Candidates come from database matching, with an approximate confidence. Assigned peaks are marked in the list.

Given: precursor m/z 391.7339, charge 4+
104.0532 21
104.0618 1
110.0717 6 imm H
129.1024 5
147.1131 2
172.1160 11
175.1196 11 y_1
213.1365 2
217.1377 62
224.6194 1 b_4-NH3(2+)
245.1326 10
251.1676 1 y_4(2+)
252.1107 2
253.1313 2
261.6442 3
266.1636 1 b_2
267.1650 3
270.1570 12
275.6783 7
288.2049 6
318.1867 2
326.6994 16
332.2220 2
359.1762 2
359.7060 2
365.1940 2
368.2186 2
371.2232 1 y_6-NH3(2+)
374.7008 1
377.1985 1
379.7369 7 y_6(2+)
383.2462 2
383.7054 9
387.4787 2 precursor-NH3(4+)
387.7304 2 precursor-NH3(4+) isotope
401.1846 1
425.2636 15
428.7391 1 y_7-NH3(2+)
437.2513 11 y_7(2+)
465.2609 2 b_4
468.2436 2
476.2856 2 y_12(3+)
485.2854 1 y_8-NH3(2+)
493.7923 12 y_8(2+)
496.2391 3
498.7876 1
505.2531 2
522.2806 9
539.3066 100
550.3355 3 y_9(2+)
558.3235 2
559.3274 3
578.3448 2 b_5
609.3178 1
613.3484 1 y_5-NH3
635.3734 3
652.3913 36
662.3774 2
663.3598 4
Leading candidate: HKAQILDKEGIRR (prob. 90%)
Elemental formula: C67H118N24O19 | Mass error: +3.8 ppm | Matched intensity: 15% | Backbone bonds with an ion: 8 of 12 | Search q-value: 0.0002

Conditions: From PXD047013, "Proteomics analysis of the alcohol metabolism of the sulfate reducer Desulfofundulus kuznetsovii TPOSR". Taxonomy: Desulfofundulus sp. TPOSR. Digestion of the proteins employed trypsin. Mass spectrometer Orbitrap Exploris 480, fragmentation HCD.